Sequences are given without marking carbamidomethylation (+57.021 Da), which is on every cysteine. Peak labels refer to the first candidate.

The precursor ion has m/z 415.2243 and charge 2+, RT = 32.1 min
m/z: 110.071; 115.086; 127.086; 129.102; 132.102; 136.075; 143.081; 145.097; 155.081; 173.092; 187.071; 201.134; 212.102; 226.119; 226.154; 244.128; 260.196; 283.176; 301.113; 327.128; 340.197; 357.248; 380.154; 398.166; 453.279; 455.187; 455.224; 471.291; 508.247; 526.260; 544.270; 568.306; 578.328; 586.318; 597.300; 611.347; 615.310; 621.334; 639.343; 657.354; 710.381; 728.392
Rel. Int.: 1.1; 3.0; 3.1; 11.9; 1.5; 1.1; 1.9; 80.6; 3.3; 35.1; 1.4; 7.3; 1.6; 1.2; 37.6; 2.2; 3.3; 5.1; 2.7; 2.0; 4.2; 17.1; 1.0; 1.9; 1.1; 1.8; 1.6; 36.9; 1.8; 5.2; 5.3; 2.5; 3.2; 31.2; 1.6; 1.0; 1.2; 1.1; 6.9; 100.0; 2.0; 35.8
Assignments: y1 +L at 132.102; y2 +K at 260.196; y3 +P at 357.248; y5 +GG at 471.291; y6 +D at 586.318; y7 +A at 657.354; y8 +A at 728.392; b2 +TA at 173.092; b3 +A at 244.128; y6-H2O at 568.306; y7-H2O at 639.343; y8-H2O at 710.381; b2-H2O at 155.081; b3-H2O at 226.119; b5-H2O at 398.166; b6-H2O at 455.187; a2 at 145.097; internal AA-CO at 115.086; internal AA at 143.081; internal AD at 187.071; internal GGP at 212.102; internal PK at 226.154; internal GPK at 283.176; internal ADGG at 301.113; internal DGGP at 327.128; internal GGPK at 340.197
Potential peptides:
* TAADGGPKL [0.99]
PTMs: none | Calculated monoisotopic mass: 828.4341 Da | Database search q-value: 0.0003 | Source protein: Muskelin (MKLN1, Q9UL63) | Protein positions: 378-386 | Observed mass: 828.434 Da

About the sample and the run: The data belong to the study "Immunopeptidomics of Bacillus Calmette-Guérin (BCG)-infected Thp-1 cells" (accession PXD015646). The sample: organism: Homo sapiens infected with Mycobacterium bovis BCG; strain: THP-1; material: macrophage-like cells (PMA-differentiated); treatment: infection with BCG-GFP; extract: HLA class I-bound peptides (W6/32 immunoprecipitation); fraction: pooled odd HPLC fractions. No protease step here; the peptides were measured undigested. The data come from Orbitrap Fusion Lumos.